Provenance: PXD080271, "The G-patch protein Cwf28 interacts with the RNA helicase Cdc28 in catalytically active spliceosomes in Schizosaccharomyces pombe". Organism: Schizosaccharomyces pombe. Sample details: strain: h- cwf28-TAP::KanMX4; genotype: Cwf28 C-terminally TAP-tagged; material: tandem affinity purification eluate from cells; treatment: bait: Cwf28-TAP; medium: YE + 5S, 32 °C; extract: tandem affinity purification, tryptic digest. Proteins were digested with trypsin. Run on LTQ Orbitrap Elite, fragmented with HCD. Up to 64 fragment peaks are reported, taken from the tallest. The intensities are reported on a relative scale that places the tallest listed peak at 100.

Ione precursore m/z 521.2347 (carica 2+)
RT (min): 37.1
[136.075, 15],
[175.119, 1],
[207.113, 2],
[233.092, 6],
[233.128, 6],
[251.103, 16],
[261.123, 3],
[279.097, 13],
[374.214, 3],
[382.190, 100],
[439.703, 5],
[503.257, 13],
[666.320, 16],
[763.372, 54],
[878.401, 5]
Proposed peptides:
1. YDPYEQAR, 99%
Modified residues: none
Molecular formula: C46H64N12O16
Monoisotopic mass: 1040.4563 Da
Precursor error: -1.4 ppm
Intensity explained: 97%
Taxon: Schizosaccharomyces pombe
Neutral mass: 1040.455 Da
Assigned peaks: y1 (175.119) | y3 (374.214) | y4 (503.257) | y5 (666.320) | y6 (763.372) | y6++ (382.190) | y7 (878.401) | y7++ (439.703) | b2 (279.097) | a2 (251.103) | int(PY-CO) (233.128) | int(PY) (261.123) | imm. Y (136.075)